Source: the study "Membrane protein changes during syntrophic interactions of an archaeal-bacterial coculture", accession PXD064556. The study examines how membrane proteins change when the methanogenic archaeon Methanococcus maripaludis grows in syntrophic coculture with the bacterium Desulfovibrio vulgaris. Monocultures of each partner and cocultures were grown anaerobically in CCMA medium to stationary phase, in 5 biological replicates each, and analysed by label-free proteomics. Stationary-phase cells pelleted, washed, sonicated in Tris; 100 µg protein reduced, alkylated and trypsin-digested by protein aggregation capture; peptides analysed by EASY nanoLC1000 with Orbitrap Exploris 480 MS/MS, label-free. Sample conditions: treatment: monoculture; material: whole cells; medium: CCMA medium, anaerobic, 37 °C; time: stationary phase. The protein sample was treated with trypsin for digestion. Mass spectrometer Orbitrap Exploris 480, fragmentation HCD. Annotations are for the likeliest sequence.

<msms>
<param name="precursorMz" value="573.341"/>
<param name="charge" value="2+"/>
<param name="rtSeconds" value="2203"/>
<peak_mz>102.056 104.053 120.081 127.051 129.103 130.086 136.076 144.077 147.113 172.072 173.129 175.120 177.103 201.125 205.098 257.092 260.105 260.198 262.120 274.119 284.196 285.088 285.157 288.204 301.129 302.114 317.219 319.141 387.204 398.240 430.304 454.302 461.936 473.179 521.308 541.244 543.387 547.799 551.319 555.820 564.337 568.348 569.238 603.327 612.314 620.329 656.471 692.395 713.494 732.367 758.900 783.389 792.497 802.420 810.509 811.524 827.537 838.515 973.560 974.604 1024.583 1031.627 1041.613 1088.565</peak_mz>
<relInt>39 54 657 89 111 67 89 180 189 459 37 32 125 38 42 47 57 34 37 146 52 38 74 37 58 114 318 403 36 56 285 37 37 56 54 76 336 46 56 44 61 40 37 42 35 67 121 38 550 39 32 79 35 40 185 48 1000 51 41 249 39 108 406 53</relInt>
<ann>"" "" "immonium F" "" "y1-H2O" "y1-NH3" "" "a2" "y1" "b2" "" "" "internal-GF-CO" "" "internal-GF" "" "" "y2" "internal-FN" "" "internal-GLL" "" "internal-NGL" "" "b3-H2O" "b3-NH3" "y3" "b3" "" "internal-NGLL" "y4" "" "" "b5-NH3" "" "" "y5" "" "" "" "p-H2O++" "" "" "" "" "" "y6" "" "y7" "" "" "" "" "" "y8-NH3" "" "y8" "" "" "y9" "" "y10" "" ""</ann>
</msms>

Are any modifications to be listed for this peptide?
No reportable modification.

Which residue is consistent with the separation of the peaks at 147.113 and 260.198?
It works out to 113.085, which fits leucine or isoleucine (L/I) (residue mass 113.084).

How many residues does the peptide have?
Residue count: 11.

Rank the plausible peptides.
NGFNGLLLGIK, probability 99%